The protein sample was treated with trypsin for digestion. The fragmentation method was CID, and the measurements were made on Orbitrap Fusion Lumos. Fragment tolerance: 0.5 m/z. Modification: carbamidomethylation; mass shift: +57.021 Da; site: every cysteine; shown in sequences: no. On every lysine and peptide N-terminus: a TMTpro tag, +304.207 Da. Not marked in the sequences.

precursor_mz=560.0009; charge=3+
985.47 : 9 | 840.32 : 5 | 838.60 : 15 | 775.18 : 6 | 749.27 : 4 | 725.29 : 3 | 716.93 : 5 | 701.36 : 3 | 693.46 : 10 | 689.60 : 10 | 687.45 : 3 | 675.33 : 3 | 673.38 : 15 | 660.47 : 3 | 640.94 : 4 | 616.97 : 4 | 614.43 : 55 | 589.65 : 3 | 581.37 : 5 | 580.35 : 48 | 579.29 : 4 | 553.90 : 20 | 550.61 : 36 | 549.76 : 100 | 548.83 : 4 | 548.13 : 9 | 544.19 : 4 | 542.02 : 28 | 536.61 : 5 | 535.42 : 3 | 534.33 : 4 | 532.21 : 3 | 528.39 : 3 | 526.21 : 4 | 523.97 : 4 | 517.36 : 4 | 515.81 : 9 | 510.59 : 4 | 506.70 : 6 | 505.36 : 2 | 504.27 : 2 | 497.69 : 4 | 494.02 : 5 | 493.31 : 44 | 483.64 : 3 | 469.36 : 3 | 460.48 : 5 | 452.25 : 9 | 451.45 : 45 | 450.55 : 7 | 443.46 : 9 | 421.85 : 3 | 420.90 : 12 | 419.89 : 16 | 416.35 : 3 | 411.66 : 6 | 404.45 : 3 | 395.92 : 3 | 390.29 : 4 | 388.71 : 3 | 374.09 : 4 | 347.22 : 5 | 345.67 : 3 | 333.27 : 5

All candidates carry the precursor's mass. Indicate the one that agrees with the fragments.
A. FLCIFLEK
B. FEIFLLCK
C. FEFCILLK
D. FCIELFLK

Answer: A
Ion types: b and y; matched: 9 for A, 4 for B, 5 for C and 4 for D.

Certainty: confident
Peak labels: 419.89 is b4²⁺; 451.45 is y1; 493.31 is b5²⁺; 549.76 is b6²⁺; 580.35 is y2; 581.37 is y2 M+1; 693.46 is y3; 725.29 is b3; 838.60 is b4; 985.47 is b5